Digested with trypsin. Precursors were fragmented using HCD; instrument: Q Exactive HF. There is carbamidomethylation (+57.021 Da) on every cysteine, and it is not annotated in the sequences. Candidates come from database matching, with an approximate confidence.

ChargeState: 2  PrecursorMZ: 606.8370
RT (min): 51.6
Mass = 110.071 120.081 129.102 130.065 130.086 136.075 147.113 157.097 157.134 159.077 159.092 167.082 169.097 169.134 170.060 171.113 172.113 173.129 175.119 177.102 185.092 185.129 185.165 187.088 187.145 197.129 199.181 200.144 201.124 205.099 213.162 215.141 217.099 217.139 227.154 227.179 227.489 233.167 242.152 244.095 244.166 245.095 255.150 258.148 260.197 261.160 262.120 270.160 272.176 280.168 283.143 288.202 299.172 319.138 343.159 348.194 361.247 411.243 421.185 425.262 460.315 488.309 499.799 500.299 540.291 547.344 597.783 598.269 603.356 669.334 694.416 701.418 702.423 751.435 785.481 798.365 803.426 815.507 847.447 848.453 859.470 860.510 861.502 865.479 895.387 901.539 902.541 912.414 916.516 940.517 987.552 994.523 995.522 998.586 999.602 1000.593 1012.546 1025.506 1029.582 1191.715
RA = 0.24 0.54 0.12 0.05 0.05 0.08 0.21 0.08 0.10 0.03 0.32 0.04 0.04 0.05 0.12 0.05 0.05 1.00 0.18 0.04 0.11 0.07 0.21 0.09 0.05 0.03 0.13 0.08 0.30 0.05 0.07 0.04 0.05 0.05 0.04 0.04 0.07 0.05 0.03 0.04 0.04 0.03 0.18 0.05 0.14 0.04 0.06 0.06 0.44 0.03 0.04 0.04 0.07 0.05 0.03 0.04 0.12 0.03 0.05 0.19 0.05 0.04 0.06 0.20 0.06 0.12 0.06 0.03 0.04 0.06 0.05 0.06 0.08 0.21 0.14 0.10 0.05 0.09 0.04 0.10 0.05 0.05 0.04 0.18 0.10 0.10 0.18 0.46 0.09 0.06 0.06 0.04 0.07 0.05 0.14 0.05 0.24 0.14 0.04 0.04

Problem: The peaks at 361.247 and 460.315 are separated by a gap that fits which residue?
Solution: Gap: 99.068 | Match: valine (V) | Residue mass: 99.068

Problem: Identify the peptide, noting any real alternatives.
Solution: SIFNGFSVTLK [99%]

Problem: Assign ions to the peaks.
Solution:
m/z 120.081: F immonium
m/z 129.102: y1-H2O
m/z 130.086: y1-NH3
m/z 147.113: y1
m/z 173.129: a2
m/z 201.124: b2
m/z 260.197: y2
m/z 348.194: b3
m/z 361.247: y3
m/z 460.315: y4
m/z 547.344: y5
m/z 694.416: y6
m/z 751.435: y7
m/z 848.453: y8-NH3
m/z 865.479: y8
m/z 995.522: y9-NH3
m/z 1012.546: y9
Probably co-isolated: VLPSIVNEVLK, 2+, precursor 605.87. Ions: b2 213.162, y4 488.309, y6 701.418, y8 901.539, y9 998.586